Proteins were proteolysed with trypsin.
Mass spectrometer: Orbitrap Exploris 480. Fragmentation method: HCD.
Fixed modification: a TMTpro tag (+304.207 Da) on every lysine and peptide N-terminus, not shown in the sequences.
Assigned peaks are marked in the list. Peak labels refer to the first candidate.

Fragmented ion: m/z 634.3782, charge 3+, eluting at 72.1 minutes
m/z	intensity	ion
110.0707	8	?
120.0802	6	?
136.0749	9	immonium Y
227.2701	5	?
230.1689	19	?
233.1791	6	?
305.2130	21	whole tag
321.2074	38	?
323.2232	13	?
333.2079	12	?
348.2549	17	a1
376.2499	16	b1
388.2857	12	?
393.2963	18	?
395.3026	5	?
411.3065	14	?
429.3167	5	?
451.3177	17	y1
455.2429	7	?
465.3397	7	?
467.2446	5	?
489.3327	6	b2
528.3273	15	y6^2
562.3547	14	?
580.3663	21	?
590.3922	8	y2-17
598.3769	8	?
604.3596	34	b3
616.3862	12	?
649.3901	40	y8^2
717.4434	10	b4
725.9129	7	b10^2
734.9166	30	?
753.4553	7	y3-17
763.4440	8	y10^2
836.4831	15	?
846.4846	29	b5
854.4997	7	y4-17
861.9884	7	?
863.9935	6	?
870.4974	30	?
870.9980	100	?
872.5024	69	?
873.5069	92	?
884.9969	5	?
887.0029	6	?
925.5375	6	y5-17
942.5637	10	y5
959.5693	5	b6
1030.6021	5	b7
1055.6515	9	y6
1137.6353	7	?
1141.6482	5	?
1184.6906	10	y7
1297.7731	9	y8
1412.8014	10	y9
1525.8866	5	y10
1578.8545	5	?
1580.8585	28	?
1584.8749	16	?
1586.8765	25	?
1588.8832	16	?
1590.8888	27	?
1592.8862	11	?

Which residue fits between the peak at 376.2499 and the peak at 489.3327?
A gap of 113.0828 fits leucine or isoleucine (L/I), residue mass 113.0841.

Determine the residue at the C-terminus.
K, lysine.

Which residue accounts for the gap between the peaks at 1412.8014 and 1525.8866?
Observed difference: 113.0852. Matching residue: leucine or isoleucine (L/I). Residue mass: 113.0841.

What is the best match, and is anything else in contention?
ALDIEIATYRK, probability 90%

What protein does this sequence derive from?
Keratin, type II cytoskeletal 7 (KRT7, P08729), residues 384 to 394; number of other genes with the same peptide: 6.

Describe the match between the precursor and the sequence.
A theoretical m/z of 634.3832 puts the error at -7.9 ppm.